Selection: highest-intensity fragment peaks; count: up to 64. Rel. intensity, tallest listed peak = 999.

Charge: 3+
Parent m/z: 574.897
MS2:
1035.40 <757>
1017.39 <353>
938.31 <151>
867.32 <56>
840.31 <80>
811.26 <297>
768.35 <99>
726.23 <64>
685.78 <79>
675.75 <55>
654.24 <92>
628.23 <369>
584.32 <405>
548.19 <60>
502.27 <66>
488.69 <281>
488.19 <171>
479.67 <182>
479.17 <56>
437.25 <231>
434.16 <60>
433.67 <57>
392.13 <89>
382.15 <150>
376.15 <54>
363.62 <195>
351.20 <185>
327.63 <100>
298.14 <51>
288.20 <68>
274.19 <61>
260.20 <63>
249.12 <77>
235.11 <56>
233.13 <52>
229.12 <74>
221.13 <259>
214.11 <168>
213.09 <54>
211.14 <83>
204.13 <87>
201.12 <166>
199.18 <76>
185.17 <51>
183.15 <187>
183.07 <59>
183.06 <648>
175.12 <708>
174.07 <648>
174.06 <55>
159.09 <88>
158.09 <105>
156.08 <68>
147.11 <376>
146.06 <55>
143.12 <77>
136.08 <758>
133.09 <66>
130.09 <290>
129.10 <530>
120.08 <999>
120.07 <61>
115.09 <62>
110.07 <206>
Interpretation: IDM(ox)DESFYC(cam)GDAAGR
Estimated probability: 80%
Ion assignments: imm(F) = 120.08, imm(Y) = 136.08, y1 = 175.12, b8 = 1017.39, a2 = 201.12, y1-NH3 = 158.09, b2 = 229.12, internal DESF = 479.17, b3 = 376.15

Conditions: Organisms in this study: Spodoptera frugiperda and Trichoplusia ni. Recorded for this sample: strain: Sf21; material: cells; extract: tryptic peptides, high pH reversed-phase prefractionated; method: MaxQuant Andromeda peak list, HCD FTMS. The sample was digested using trypsin. The software merged each recognised isotope cluster into one peak at charge 1.